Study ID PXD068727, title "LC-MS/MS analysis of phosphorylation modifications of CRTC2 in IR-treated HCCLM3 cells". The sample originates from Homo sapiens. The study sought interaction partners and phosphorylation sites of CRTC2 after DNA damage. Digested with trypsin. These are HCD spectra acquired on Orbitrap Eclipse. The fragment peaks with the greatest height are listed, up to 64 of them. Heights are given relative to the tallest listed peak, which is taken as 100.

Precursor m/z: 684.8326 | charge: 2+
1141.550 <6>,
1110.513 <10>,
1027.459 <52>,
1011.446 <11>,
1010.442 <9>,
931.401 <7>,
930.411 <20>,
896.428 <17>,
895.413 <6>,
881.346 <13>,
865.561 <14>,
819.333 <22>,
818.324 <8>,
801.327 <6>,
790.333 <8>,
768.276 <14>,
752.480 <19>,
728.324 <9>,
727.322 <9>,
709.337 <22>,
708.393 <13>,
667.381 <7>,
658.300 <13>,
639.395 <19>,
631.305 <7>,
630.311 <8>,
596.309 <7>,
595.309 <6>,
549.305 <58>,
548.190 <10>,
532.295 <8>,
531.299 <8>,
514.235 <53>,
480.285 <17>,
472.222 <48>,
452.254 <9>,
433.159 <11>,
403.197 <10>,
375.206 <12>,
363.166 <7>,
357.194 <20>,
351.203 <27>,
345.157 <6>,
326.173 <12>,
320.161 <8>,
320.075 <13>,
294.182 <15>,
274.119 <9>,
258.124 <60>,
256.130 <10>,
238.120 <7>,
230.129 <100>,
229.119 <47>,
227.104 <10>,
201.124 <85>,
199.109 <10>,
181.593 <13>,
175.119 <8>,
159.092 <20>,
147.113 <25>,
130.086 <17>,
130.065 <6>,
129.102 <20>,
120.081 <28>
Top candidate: DILPC[+119.0041]LDGYLK
Confidence in the match: probable
Mods: cysteinylation on C5 | Theoretical neutral mass: 1367.6465 Da | Backbone bonds with an ion: 7 of 10 | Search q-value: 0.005 | Protein: DNA-dependent protein kinase catalytic subunit (PRKDC, P78527) | Position in protein: 791-801 | Taxon: Homo sapiens | Stretches of unproven order: D1-I2, G8-L10
Ion assignments: 147.113 y1 +K, 480.285 y4 +GYL, 595.309 y5 +D, 708.393 y6 +L, 930.411 y7 +C[+119.0041], 1027.459 y8 +P, 514.235 y8 2+, 229.119 b2 +DI, 129.102 y1-H2O, 130.086 y1-NH3, 1010.442 y8-NH3, 201.124 a2, 433.159 int LPC[+119.0041], 768.276 int PC[+119.0041]LDGY